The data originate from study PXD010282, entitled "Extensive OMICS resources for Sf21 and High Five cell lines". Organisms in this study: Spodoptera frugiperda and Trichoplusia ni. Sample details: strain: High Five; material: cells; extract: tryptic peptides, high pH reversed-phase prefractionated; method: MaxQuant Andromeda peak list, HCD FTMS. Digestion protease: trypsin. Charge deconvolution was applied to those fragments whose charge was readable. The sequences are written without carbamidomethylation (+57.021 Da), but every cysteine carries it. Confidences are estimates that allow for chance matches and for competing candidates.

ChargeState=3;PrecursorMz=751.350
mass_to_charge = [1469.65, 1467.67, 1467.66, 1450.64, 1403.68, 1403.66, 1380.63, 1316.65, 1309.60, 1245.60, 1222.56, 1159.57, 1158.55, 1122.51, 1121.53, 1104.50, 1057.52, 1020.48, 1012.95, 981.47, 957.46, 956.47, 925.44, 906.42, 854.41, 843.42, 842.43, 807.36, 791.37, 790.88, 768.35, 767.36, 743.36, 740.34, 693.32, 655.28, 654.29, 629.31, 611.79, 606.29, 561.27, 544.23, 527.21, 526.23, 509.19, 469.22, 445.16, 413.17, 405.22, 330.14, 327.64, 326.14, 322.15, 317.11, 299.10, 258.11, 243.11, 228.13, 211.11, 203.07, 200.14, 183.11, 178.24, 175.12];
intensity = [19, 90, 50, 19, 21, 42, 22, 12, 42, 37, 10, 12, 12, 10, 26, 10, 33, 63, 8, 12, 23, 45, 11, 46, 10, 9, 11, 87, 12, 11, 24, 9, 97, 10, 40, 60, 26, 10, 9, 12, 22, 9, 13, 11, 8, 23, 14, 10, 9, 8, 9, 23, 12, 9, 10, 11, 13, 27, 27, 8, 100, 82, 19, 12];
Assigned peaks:
175.12  y1 +R
322.15  y2 +M[Oxidation]
469.22  y3 +F
606.29  y4 +H
693.32  y5 +S
807.36  y6 +N
906.42  y7 +V
1020.48  y8 +N
1121.53  y9 +T
561.27  y9(2+)
1222.56  y10 +T
611.79  y10(2+)
1309.60  y11 +S
1380.63  y12 +A
1467.66  y13 +S
790.88  y14(2+) +L
1012.95  y18(2+)
228.13  b2 +QV
544.23  b5 +DSN
405.22  y3-CH4SO
743.36  y6-CH4SO
842.43  y7-CH4SO
956.47  y8-CH4SO
1057.52  y9-CH4SO
1104.50  y9-NH3
1245.60  y11-CH4SO
1403.66  y13-CH4SO
1450.64  y13-NH3
211.11  b2-NH3
326.14  b3-NH3
413.17  b4-NH3
526.23  b5-H2O
527.21  b5-NH3
654.29  b6-H2O
655.28  b6-NH3
767.36  b7-H2O
768.35  b7-NH3
854.41  b8-H2O
925.44  b9-H2O
200.14  a2
203.07  int(DS)
243.11  int(NQ)
299.10  int(DSN-H2O)
317.11  int(DSN)
330.14  int(SNQ)
Candidates:
  QVDSNQLSASTTNVNSHFM[Oxidation]R (prob. 0.99)
Modifications: oxidation on M19
Calculated monoisotopic mass: 2251.0288 Da
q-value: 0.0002
Protein match: Glutamine-dependent NAD(+) synthetase (LOC113508446, A0A7E5X3T0)
Protein positions: 705-724
Neutral mass: 2251.028 Da
Order not shown by the fragments: Q1-V2, D3-N5